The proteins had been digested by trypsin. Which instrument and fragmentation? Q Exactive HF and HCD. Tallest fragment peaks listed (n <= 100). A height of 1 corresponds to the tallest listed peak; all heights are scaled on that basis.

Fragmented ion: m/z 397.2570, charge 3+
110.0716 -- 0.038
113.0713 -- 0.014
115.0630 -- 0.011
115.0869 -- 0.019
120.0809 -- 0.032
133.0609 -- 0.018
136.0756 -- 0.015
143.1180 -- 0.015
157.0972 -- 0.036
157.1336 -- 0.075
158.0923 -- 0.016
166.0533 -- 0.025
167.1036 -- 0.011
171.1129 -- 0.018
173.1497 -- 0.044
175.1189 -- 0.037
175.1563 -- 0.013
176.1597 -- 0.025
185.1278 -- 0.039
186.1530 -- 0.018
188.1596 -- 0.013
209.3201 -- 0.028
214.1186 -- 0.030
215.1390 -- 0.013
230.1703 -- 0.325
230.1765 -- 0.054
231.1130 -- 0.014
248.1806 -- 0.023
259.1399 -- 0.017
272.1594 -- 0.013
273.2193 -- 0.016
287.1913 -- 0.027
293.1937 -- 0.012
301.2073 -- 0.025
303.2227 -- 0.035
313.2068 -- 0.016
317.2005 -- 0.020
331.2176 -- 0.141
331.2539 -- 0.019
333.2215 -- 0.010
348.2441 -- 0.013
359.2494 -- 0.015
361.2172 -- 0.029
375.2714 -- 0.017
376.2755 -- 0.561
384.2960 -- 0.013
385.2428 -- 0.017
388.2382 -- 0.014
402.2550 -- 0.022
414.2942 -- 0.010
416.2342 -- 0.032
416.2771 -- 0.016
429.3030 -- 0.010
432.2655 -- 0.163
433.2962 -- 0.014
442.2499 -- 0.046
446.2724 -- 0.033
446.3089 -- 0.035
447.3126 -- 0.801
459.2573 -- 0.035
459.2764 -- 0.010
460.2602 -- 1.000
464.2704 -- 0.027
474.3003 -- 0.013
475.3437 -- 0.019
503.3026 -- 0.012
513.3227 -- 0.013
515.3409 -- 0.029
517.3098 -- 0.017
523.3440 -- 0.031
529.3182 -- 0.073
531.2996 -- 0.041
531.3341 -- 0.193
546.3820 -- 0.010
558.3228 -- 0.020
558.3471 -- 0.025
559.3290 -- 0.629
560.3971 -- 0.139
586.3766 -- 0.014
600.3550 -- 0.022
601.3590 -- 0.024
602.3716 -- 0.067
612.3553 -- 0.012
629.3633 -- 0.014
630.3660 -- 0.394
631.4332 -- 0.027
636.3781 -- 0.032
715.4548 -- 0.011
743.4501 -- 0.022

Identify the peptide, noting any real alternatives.
#1 [TMT6plex]-TEVALAK[TMT6plex] 99%

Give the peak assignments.
int. VA-CO (143.1180) | int. AL-CO (157.1336) | int. VA (171.1129) | int. AL (185.1278) | cleaved tag (230.1703) | a1 (303.2227) | b1 (331.2176) | y1-NH3 (359.2494) | y1 (376.2755) | y2-H2O (429.3030) | a2 (432.2655) | b2-H2O (442.2499) | y2 (447.3126) | b2 (460.2602) | a3 (531.3341) | b3 (559.3290) | y3 (560.3971) | a4 (602.3716) | b4-H2O (612.3553) | b4 (630.3660) | y4 (631.4332) | a5 (715.4548) | b5 (743.4501)
Likely interfering peptide: [TMT6plex]-ALDAAAGITR/3 at m/z 396.57, with y1 (175.1189) | b2 (414.2942) | y4 (446.2724) | y5 (517.3098) | b3 (529.3182) | b4 (600.3550)